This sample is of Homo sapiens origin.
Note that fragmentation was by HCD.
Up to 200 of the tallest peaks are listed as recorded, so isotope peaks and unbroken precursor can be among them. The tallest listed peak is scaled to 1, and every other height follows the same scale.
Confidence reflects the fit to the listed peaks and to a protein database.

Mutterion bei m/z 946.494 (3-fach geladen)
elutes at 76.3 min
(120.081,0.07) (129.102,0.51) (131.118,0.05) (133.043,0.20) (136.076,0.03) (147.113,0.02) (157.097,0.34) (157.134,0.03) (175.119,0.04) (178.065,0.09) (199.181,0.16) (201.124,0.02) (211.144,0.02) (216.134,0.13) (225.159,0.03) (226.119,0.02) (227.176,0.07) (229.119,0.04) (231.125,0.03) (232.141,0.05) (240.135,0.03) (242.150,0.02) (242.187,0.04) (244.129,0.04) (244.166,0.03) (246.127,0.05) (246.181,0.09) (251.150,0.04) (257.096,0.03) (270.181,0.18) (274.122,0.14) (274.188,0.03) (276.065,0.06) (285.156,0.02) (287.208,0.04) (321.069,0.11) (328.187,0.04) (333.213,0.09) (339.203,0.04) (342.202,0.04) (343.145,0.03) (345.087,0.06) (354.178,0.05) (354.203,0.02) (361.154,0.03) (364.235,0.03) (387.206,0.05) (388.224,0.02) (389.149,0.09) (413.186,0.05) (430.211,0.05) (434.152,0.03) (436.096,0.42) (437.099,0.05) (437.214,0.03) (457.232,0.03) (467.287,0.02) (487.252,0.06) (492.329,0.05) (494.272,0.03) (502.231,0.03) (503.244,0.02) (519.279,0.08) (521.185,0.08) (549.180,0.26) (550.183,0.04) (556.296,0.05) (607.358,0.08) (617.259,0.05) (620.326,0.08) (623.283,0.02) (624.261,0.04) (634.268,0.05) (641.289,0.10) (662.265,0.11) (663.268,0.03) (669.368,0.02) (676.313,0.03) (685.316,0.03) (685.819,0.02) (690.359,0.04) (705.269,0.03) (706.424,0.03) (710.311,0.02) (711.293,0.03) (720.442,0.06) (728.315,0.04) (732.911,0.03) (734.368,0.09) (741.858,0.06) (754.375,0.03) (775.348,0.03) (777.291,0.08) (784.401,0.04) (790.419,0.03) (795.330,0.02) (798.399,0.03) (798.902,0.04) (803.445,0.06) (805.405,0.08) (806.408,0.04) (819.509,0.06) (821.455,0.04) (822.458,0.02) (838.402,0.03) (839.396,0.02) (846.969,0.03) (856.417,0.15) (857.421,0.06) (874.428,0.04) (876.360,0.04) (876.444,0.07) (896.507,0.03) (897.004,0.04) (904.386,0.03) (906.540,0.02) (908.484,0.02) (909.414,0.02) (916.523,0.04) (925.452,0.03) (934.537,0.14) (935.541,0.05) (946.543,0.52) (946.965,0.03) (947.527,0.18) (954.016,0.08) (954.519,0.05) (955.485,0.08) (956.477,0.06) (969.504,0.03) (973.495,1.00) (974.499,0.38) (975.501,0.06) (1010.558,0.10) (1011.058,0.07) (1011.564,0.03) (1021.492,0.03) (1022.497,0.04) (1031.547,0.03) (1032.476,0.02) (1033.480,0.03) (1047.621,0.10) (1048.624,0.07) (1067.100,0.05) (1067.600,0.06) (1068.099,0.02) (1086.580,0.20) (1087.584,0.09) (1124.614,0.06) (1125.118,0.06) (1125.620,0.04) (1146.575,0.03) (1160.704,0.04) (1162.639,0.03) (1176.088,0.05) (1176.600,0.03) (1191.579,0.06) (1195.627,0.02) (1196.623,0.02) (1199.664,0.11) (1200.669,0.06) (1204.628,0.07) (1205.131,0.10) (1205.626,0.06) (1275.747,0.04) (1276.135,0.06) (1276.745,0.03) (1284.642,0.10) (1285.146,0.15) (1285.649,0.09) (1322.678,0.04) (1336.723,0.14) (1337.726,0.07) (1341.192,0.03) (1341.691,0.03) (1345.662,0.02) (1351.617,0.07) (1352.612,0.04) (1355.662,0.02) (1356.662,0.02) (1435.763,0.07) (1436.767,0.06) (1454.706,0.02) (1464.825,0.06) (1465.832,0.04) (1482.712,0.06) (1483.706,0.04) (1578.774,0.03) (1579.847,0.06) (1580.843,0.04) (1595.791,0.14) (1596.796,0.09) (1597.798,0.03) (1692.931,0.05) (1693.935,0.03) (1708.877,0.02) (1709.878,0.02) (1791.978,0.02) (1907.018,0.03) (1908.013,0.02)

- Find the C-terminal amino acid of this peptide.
  V (valine).

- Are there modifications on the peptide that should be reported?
  Yes, it is modified: carbamylation on the N-terminus, carbamidomethylation on C3 and carbamidomethylation on C4.

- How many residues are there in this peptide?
  25 amino acid residues.

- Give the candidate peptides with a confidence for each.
  [+43.0058]-LIC[+57.0215]C[+57.0215]DILDVLDKHLIPAANTGESKV [near certain, 99%]

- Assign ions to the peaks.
    246.181 y2 +KV
  333.213 y3 +S
  519.279 y5 +GE
  620.326 y6 +T
  734.368 y7 +N
  805.405 y8 +A
  876.444 y9 +A
  973.495 y10 +P
  487.252 y10^2+
  1086.580 y11 +I
  1199.664 y12 +L
  1336.723 y13 +H
  1464.825 y14 +K
  732.911 y14^2+
  1579.847 y15 +D
  790.419 y15^2+
  1692.931 y16 +L
  846.969 y16^2+
  896.507 y17^2+ +V
  1907.018 y18 +D
  954.016 y18^2+
  1010.558 y19^2+ +L
  1067.100 y20^2+ +I
  1124.614 y21^2+ +D
  1204.628 y22^2+ +C[+57.0215]
  1284.642 y23^2+ +C[+57.0215]
  1341.192 y24^2+ +I
  157.097 b1 +[+43.0058]-L
  270.181 b2 +I
  430.211 b3 +C[+57.0215]
  705.269 b5 +C[+57.0215]D
  955.485 y10-H2O
  1195.627 y22-H2O^2+
  1276.135 y23-NH3^2+
  129.102 a1
  242.187 a2
  199.181 internal-IL-CO
  201.124 internal-DI-CO
  211.144 internal-IP
  216.134 internal-SK
  227.176 internal-IL
  229.119 internal-DI
  240.135 internal-PAA
  244.129 internal-DK
  246.127 internal-IC[+57.0215]-CO
  251.150 internal-HL
  274.122 internal-IC[+57.0215]
  276.065 internal-C[+57.0215]D
  321.069 internal-C[+57.0215]C[+57.0215]
  328.187 internal-LDV
  342.202 internal-DIL
  354.178 internal-PAAN
  364.235 internal-HLI
  389.149 internal-C[+57.0215]DI
  434.152 internal-IC[+57.0215]C[+57.0215]
  436.096 internal-C[+57.0215]C[+57.0215]D
  457.232 internal-DILD
  492.329 internal-KHLI
  494.272 internal-LDKH
  502.231 internal-C[+57.0215]DIL
  549.180 internal-IC[+57.0215]C[+57.0215]D
  133.043 immonium C(cam)
  437.099 internal-C[+57.0215]C[+57.0215]D 13C
  550.183 internal-IC[+57.0215]C[+57.0215]D 13C
  806.408 y8 13C
  897.004 y17^2+ 13C
  954.519 y18^2+ 13C
  974.499 y10 13C
  975.501 y10 13C2
  1011.058 y19^2+ 13C
  1011.564 y19^2+ 13C2
  1067.600 y20^2+ 13C
  1068.099 y20^2+ 13C2
  1087.584 y11 13C
  1125.118 y21^2+ 13C
  1125.620 y21^2+ 13C2
  1200.669 y12 13C
  1205.131 y22^2+ 13C
  1205.626 y22^2+ 13C2
  1285.146 y23^2+ 13C
  1285.649 y23^2+ 13C2
  1337.726 y13 13C
  1341.691 y24^2+ 13C
  1465.832 y14 13C
  1580.843 y15 13C
  1693.935 y16 13C
  1908.013 y18 13C

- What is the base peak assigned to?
  The peak at m/z 973.495 is assigned to y10, which represents the last 10 residues (PAANTGESKV), charge 1+.

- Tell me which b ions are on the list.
  b1, b2, b3 and b5.

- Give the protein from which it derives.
  14-3-3 protein epsilon (YWHAE, P62258), residues 95 to 119.